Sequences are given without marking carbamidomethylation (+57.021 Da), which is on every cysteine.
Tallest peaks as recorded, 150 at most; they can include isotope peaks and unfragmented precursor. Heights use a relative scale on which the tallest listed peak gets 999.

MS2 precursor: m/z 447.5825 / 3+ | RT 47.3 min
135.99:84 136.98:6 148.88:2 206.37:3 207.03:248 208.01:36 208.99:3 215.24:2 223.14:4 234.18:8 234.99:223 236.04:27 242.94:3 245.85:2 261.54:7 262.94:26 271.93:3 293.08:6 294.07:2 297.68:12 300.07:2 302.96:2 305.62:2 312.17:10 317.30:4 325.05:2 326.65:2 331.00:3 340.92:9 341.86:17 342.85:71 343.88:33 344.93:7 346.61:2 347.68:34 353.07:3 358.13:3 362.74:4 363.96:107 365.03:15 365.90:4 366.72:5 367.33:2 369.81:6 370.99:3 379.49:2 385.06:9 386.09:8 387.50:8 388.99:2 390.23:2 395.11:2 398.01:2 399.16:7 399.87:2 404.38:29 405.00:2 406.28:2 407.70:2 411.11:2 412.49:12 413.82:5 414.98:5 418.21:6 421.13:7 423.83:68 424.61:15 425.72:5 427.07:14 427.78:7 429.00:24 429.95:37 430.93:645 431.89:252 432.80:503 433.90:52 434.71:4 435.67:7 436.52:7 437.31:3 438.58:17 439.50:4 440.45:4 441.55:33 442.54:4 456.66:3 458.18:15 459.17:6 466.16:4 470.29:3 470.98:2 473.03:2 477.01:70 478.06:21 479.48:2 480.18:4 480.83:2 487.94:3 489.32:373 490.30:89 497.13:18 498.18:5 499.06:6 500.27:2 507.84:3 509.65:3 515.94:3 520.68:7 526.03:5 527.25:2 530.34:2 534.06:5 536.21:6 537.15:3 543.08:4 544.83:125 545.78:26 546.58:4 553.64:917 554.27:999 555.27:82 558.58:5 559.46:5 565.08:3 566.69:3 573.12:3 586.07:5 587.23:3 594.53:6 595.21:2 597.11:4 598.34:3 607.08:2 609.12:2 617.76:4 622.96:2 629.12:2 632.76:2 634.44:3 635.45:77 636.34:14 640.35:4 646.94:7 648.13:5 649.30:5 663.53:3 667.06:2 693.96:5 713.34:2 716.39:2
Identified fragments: 135.99 (Y immonium), 207.03 (a2), 234.99 (b2), 347.68 (y6 2+), 363.96 (b3), 365.03 (b3 isotope), 404.38 (y7 2+), 432.80 (y8 2+), 441.55 (parent-H2O 3+), 477.01 (b4), 478.06 (b4 isotope), 489.32 (y9 2+), 544.83 (y10-H2O 2+), 554.27 (y10 2+), 635.45 (y11 2+)
First choice: AYELGLATHLPR, very high
Modifications: none
Formula: C61H97N17O17
Calculated monoisotopic mass: 1339.7248 Da
Explained intensity: 50%
Bonds covered: 6 of 11
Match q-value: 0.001
Observed mass: 1339.726 Da
Order not fixed by the main ion series: A7-R12

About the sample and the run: The digest was prepared with trypsin. Fragmentation = CID. Fragments were measured at unit resolution, so match them within 0.5 m/z.